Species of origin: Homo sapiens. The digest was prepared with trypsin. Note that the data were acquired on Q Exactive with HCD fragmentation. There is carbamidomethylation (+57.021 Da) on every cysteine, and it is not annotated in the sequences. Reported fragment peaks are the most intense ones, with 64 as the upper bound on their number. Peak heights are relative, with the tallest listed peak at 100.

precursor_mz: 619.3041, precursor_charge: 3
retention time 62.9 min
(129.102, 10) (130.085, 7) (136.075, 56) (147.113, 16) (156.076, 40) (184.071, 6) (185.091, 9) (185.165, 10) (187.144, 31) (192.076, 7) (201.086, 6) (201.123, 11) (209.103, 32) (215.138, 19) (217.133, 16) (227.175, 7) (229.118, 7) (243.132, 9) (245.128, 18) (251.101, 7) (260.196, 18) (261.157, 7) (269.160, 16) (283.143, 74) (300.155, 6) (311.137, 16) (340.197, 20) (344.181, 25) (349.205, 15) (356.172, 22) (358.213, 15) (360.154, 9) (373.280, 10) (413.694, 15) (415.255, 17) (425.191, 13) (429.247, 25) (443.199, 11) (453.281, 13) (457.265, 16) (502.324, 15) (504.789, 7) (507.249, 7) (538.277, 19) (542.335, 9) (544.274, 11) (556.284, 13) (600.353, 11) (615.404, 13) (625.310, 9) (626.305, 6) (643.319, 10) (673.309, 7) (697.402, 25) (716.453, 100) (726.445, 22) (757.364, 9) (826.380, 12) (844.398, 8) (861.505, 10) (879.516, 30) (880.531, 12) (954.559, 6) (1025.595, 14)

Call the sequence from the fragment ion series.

With a charge of 3+, the precursor at m/z 619.3041 amounts to 1854.890 Da as a neutral molecule.

Here is the y series, read from the C-terminus and starting from water plus a proton (19.018):
y1 156.076: +137.058 = H
y2 269.160: +113.084 = L/I
y3 340.197: +71.037 = A
y4 453.281: +113.084 = L/I
y5 600.353: +147.072 = F
y6 697.402: +97.049 = P
Step from the last y ion to MH+: 1158.50 = an unresolved gap

For the b series, read from the N-terminus and start from a proton (1.007):
b2 209.103: +208.096 = a gap that may be A + H (this step gives no order)
b3 356.172: +147.069 = F
b4 443.199: +87.027 = S
b5 556.284: +113.085 = L/I
b6 643.319: +87.035 = S
b7 757.364: +114.045 = N
b8 844.398: +87.034 = S

b 844.398 plus y 697.402 differs from the neutral mass plus two protons by 315.11 = a gap that may be E + W (this step gives no order)

These singly charged ions give only part of the sequence: (208.096 Da)FSLSNS(315.11 Da)PFLALH. Mass does not tell L from I, so L stands for either.

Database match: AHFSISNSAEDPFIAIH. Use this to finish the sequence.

- AH: calculated 208.096, observed 208.096
- AED: calculated 315.107, observed 315.11
Its calculated mass is 1854.890 Da, and the precursor gives 1854.890.

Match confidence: confident, 99%
Fragment assignments: 156.08 y1, 209.10 b2, 269.16 y2, 340.20 y3, 349.21 y6²⁺, 356.17 b3, 358.21 internal-PFI, 360.15 internal-DPF, 413.69 b8-H2O²⁺, 425.19 b4-H2O, 429.25 internal-PFIA, 443.20 b4, 453.28 y4, 538.28 b5-H2O, 542.34 internal-PFIAI, 556.28 b5, 600.35 y5, 625.31 b6-H2O, 643.32 b6, 697.40 y6, 757.36 b7, 826.38 b8-H2O, 844.40 b8